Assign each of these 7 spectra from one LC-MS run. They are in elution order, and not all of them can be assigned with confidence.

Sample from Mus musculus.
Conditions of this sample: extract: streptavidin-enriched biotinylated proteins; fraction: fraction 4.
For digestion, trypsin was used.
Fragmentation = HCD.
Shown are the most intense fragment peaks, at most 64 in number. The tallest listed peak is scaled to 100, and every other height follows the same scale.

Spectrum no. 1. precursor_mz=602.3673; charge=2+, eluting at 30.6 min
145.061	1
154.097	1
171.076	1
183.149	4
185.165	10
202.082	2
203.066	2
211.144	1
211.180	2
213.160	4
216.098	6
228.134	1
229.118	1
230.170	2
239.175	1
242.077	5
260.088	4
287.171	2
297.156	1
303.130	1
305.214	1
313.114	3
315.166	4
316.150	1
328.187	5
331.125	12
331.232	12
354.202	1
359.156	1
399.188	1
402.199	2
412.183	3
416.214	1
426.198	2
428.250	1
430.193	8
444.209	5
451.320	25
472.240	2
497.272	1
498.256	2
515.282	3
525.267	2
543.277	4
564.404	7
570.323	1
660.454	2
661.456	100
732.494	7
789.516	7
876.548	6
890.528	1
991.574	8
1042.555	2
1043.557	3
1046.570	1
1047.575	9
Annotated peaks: 451.320 y1, 564.404 y2, 661.456 y3, 732.494 y4, 789.516 y5, 876.548 y6, 991.574 y7, 213.160 b2, 328.187 b3, 472.240 b5, 543.277 b6, 525.267 b6-H2O, 185.165 a2, 515.282 a6, 145.061 int SG, 183.149 int PI-CO, 203.066 int DS, 211.144 int PI, 216.098 int SGA, 229.118 int LD, 242.077 int DSG-H2O, 260.088 int DSG, 316.150 int LDS, 331.125 int DSGA, 305.214 cleaved tag
ID: VLDSGAPIK[+304.2071]
Estimated confidence: 99%
Close rivals: none found
From protein: ATP synthase F(1) complex catalytic subunit beta, mitochondrial (Atp5f1b, P56480)
Stretches of unproven order: V1-L2

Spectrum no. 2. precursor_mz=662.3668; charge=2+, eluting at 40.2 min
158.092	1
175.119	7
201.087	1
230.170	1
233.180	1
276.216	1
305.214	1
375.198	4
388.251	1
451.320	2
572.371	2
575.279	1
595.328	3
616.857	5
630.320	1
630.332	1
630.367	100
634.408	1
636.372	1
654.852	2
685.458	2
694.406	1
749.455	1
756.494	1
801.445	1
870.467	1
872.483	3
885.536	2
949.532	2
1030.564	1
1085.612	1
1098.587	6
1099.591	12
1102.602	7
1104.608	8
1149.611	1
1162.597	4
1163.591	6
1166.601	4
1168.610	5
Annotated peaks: 175.119 y1, 375.198 y3, 575.279 y5, 801.445 y7, 872.483 y8, 636.372 b3, 749.455 b4, 949.532 b6, 1149.611 b8, 158.092 y1-NH3, 572.371 b3-CH4SO, 685.458 b4-CH4SO, 756.494 b5-CH4SO, 885.536 b6-CH4SO, 1085.612 b8-CH4SO, 630.367 precursor-CH4SO(2+), 305.214 cleaved tag
ID: [+304.2071]-M[+15.9949]ALLAEAER
Estimated confidence: 90%
Close rivals: none found
From protein: Alpha-soluble NSF attachment protein (Napa, Q9DB05)
Stretches of unproven order: A5-E6, A7-E8

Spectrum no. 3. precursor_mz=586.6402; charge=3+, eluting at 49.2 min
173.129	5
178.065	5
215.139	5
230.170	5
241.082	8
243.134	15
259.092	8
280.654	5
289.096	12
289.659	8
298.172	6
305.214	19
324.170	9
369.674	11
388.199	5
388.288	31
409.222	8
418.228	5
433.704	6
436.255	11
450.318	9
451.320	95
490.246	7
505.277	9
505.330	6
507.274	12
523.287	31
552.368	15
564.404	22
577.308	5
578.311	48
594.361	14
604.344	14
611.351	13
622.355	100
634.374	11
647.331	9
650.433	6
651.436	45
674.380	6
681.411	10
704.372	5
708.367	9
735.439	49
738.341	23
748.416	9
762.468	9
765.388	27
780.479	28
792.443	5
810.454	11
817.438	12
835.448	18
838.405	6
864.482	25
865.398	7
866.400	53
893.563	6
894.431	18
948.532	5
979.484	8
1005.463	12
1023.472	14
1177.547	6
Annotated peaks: 451.320 y1, 611.351 y2, 708.367 y3, 765.388 y4, 894.431 y5, 1023.472 y6, 436.255 b1, 523.287 b2, 622.355 b3, 735.439 b4, 864.482 b5, 1005.463 y6-H2O, 505.277 b2-H2O, 604.344 b3-H2O, 594.361 a3, 215.139 int IE-CO, 241.082 int EE-H2O, 243.134 int IE, 259.092 int EE, 305.214 cleaved tag
ID: [+304.2071]-MSVIEEGD[-18.0106]C[+57.0215]K[+304.2071]
Estimated confidence: 85%
Close rivals: another sequence or form (confidence 15%)
From protein: Glycogen phosphorylase, brain form (Pygb, Q8CI94)
Stretches of unproven order: none

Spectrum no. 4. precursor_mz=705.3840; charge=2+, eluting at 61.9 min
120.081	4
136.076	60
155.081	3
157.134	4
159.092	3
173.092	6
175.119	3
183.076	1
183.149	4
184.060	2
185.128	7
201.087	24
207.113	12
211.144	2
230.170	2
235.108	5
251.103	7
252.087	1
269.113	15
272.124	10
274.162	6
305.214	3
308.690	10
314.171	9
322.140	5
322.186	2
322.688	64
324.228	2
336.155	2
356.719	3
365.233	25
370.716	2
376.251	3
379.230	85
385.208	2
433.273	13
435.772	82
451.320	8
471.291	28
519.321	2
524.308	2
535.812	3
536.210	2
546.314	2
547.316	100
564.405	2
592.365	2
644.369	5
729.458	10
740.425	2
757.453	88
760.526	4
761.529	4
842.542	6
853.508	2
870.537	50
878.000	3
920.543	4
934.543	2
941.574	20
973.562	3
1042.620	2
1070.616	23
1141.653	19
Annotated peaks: 269.113 y2, 433.273 b1, 547.316 b2, 644.369 b3, 757.453 b4, 870.537 b5, 941.574 b6, 1070.616 b7, 1141.653 b8, 251.103 y2-H2O, 322.140 y3-H2O, 740.425 b4-NH3, 853.508 b5-NH3, 519.321 a2, 729.458 a4, 842.542 a5, 1042.620 a7, 157.134 int LA-CO, 173.092 int AE-CO, 183.076 int AE-H2O, 183.149 int PL-CO, 185.128 int LA, 201.087 int AE, 207.113 int AY-CO, 211.144 int PL, 235.108 int AY, 272.124 int AEA, 314.171 int LAE, 324.228 int PLL, 385.208 int LAEA, 524.308 int PLLAE, 136.076 imm Y, 305.214 cleaved tag
ID: [+304.2071]-QNPLLAEAYS
Estimated confidence: 99%
Close rivals: none found
From protein: UDP-N-acetylglucosamine--peptide N-acetylglucosaminyltransferase 110 kDa subunit (Ogt, Q8CGY8)
Stretches of unproven order: Y9-S10

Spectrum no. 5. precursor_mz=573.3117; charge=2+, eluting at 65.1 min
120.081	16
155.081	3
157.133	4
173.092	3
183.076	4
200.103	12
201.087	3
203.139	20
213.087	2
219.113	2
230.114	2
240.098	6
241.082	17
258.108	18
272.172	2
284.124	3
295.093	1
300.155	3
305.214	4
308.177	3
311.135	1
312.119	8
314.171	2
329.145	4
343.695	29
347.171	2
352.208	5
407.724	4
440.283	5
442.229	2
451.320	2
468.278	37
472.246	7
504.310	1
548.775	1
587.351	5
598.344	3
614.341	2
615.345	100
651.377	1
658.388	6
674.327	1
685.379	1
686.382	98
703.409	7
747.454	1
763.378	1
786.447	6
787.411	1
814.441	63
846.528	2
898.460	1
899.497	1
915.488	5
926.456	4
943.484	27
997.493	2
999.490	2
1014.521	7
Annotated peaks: 203.139 y2, 468.278 b1, 615.345 b2, 686.382 b3, 814.441 b4, 943.484 b5, 1014.521 b6, 314.171 y3-H2O, 442.229 y4-H2O, 926.456 b5-NH3, 997.493 b6-NH3, 440.283 a1, 587.351 a2, 658.388 a3, 786.447 a4, 915.488 a5, 173.092 int EA-CO, 183.076 int EA-H2O, 200.103 int AQ, 201.087 int EA, 219.113 int FA, 230.114 int QE-CO, 240.098 int QE-H2O, 258.108 int QE, 311.135 int AQE-H2O, 329.145 int AQE, 347.171 int FAQ, 120.081 imm F, 305.214 cleaved tag
ID: [+304.2071]-YFAQEAL
Estimated confidence: 75%
Close rivals: [+304.2071]-YFAQEAI (confidence 25%)
Leucine and isoleucine cannot be told apart here.

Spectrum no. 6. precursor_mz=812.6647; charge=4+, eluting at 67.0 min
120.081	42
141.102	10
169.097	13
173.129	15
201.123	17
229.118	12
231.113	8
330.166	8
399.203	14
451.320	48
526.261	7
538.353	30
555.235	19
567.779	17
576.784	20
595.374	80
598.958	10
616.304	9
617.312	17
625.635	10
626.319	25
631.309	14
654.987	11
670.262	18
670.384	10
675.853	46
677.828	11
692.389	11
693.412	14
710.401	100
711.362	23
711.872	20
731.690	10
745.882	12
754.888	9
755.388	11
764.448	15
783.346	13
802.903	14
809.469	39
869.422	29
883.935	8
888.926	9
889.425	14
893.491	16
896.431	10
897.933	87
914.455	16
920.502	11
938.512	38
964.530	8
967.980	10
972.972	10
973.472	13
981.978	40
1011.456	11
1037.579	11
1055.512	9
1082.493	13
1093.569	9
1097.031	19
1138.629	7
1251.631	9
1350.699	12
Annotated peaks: 451.320 y1, 538.353 y2, 595.374 y3, 710.401 y4, 809.469 y5, 938.512 y6, 1037.579 y7, 1138.629 y8, 670.384 b3, 914.455 b5, 526.261 b6(2+), 576.784 b7(2+), 1251.631 b8, 626.319 b8(2+), 1350.699 b9, 675.853 b9(2+), 754.888 b11(2+), 869.422 b13(2+), 897.933 b14(2+), 598.958 b14(3+), 631.309 b15(3+), 981.978 b16(2+), 654.987 b16(3+), 1055.512 b17(2+), 692.389 y4-H2O, 920.502 y6-H2O, 567.779 b7-H2O(2+), 617.312 b8-H2O(2+), 745.882 b11-H2O(2+), 802.903 b12-H2O(2+), 888.926 b14-H2O(2+), 889.425 b14-NH3(2+), 972.972 b16-H2O(2+), 973.472 b16-NH3(2+), 1097.031 b18-H2O(2+), 141.102 int PA-CO, 169.097 int PA, 173.129 int TV-CO, 201.123 int TV, 229.118 int VE, 330.166 int TVE, 120.081 imm F, 755.388 b11(2+) M+1
ID: [+304.2071]-LHDEDHTVVASNN[+0.9840]GPAFTVEVDGSK[+304.2071]
Estimated confidence: 85%
Close rivals: [+304.2071]-LHDEDHTVVASN[+0.9840]NGPAFTVEVDGSK[+304.2071] (confidence 15%)
Positional isomers that this scan does not fully resolve.
From protein: Propionyl-CoA carboxylase alpha chain, mitochondrial (Pcca, Q91ZA3)
Stretches of unproven order: L1-D3, E4-D5, A10-S11, N12-N13

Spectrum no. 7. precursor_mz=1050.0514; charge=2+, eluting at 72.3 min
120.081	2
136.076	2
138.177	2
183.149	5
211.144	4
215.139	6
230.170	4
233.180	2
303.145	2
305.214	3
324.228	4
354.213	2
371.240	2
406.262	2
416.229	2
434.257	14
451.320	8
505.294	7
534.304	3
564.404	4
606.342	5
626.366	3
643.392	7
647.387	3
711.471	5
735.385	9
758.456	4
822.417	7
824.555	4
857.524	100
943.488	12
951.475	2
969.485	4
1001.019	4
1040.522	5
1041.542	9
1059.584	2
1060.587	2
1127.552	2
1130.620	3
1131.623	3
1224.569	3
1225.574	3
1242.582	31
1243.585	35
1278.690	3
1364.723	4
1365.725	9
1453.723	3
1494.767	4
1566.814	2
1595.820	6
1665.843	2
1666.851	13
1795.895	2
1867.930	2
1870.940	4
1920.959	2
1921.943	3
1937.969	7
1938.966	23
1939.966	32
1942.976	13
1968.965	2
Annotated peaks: 215.139 y2, 371.240 y3, 534.304 y4, 647.387 y5, 857.524 y7, 1059.584 y9, 1130.620 y10, 1364.723 y12, 1665.843 y15, 434.257 b1, 505.294 b2, 606.342 b3, 735.385 b4, 822.417 b5, 969.485 b6, 1040.522 b7, 1127.552 b8, 1242.582 b9, 354.213 y3-NH3, 951.475 b6-H2O, 1224.569 b9-H2O, 1867.930 b14-NH3, 406.262 a1, 1041.542 precursor-NH3(2+), 183.149 int PI-CO, 211.144 int PI, 324.228 int PIL, 643.392 int PILYR, 120.081 imm F, 136.076 imm Y, 305.214 cleaved tag, 1060.587 y9 M+1, 1131.623 y10 M+1, 1225.574 b9-H2O M+1, 1243.585 b9 M+1
ID: [+304.2071]-EATESFASDPILYRPV
Estimated confidence: 99%
Close rivals: none found
From protein: Pyruvate kinase PKM (Pkm, P52480)
Stretches of unproven order: P10-I11, P15-V16